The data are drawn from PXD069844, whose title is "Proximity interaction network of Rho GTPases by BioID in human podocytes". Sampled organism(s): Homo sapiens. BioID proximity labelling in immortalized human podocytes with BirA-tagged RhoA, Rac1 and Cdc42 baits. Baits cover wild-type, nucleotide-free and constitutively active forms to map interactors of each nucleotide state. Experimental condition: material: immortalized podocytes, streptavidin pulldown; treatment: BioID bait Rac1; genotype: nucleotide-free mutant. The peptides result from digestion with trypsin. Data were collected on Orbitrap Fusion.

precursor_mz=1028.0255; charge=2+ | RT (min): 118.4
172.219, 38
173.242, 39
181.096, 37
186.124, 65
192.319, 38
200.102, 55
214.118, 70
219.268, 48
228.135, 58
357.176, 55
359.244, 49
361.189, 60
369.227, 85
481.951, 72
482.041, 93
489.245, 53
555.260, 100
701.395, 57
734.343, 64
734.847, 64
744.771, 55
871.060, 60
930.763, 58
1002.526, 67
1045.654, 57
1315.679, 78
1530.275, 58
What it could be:
  LNEAAAGLNQAATELVQAS(+27.99)R - 40%
Observed mass: 2054.036 Da
Labelled peaks:
- AAG internal, 200.102
- AAA internal, 214.118
- b2, 228.135
- b3, 357.176
- y3, 361.189
- y4, 489.245
- y6, 701.395
- y9, 1002.526
- y12, 1315.679